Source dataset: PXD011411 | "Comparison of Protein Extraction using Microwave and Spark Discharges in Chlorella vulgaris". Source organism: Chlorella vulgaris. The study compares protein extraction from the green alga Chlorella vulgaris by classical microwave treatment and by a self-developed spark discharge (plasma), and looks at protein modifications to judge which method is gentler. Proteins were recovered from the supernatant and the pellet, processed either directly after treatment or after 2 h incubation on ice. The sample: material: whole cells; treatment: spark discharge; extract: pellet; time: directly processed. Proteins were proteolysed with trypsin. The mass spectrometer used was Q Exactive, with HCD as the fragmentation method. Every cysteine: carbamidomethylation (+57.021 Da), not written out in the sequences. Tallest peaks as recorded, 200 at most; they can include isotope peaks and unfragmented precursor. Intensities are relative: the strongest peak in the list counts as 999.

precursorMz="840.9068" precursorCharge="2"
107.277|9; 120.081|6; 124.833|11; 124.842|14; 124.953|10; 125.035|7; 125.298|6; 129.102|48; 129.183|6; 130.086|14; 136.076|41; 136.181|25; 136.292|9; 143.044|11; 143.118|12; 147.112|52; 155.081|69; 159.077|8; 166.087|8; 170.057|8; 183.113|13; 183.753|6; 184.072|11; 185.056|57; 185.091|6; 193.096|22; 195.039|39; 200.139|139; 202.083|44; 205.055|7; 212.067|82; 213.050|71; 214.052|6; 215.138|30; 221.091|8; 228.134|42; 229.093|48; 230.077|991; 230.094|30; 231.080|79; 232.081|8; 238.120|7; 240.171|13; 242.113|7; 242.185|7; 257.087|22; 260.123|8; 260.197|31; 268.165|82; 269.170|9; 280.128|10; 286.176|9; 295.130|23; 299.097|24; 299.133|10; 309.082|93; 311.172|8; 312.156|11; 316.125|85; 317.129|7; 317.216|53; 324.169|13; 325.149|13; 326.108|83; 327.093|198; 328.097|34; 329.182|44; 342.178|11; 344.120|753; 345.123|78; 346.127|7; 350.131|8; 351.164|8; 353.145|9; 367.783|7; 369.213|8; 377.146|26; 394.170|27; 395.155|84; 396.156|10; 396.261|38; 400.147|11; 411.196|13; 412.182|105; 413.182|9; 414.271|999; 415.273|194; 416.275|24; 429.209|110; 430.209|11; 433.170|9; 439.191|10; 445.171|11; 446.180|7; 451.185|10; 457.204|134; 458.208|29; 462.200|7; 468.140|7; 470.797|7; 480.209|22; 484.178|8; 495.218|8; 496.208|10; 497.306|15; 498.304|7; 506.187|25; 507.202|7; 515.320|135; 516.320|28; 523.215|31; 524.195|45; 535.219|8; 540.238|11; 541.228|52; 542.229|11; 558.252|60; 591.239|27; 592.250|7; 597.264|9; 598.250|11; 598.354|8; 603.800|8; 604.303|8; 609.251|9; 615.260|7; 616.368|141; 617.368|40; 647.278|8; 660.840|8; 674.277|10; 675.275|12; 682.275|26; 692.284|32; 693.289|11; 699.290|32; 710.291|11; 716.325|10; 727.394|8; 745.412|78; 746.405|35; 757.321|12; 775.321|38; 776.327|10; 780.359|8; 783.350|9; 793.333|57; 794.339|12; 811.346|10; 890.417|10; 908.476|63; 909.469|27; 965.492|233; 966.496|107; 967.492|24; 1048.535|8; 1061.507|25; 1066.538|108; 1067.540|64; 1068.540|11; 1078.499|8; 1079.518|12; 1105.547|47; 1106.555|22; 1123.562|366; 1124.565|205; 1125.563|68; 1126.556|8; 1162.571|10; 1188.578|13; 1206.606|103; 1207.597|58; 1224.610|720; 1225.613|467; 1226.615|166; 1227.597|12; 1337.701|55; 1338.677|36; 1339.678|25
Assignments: 129.102 = y1-H2O; 130.086 = y1-NH3; 136.076 = imm Y; 147.112 = y1; 155.081 = PG internal; 159.077 = TG internal; 193.096 = GY-CO internal; 200.139 = NI-CO internal; 202.083 = a2; 212.067 = b2-H2O; 213.050 = b2-NH3; 214.052 = b2-NH3 iso1; 215.138 = IT internal; 221.091 = GY internal; 228.134 = NI internal; 229.093 = NN internal; 230.077 = b2; 231.080 = b2 iso1; 232.081 = b2 iso2; 242.113 = TGT-H2O internal; 242.185 = y2-H2O; 260.123 = TGT internal; 260.197 = y2; 268.165 = PGL internal; 269.170 = PGL internal iso1; 311.172 = NIT-H2O internal; 316.125 = a3; 317.129 = a3 iso1; 317.216 = y3; 326.108 = b3-H2O; 327.093 = b3-NH3; 328.097 = b3-NH3 iso1; 329.182 = NIT internal; 342.178 = NNI internal; 344.120 = b3; 345.123 = b3 iso1; 346.127 = b3 iso2; 350.131 = GYE internal; 369.213 = TPGL internal; 396.261 = y4-H2O; 414.271 = y4; 415.273 = y4 iso1; 416.275 = y4 iso2; 429.209 = a4; 430.209 = a4 iso1; 439.191 = b4-H2O; 451.185 = TGYE internal; 457.204 = b4; 458.208 = b4 iso1; 497.306 = y5-H2O; 515.320 = y5; 516.320 = y5 iso1; 540.238 = b5-H2O; 541.228 = b5-NH3; 542.229 = b5-NH3 iso1; 558.252 = b5; 597.264 = b6-H2O; 598.250 = b6-NH3; 598.354 = y6-H2O; 603.800 = y12-H2O 2+; 604.303 = y12-H2O 2+ iso1; 616.368 = y6; 617.368 = y6 iso1; 660.840 = y13-NH3 2+; 699.290 = b7-NH3; 716.325 = b7; 727.394 = y7-H2O; 745.412 = y7; 908.476 = y8; 965.492 = y9; 966.496 = y9 iso1; 967.492 = y9 iso2; 1048.535 = y10-H2O; 1066.538 = y10; 1067.540 = y10 iso1; 1068.540 = y10 iso2; 1105.547 = y11-H2O; 1106.555 = y11-H2O iso1; 1123.562 = y11; 1124.565 = y11 iso1; 1125.563 = y11 iso2; 1206.606 = y12-H2O; 1224.610 = y12; 1225.613 = y12 iso1; 1226.615 = y12 iso2; 1337.701 = y13
Putative IDs:
- DNNITGTGYETTPGLK (0.99)
Mods: none; Theoretical neutral mass: 1679.8002 Da; Error: -0.7 ppm; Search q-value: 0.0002; Protein's organism: Chlorella vulgaris; Neutral mass: 1679.799 Da; Residues the ladder does not order: D1-N2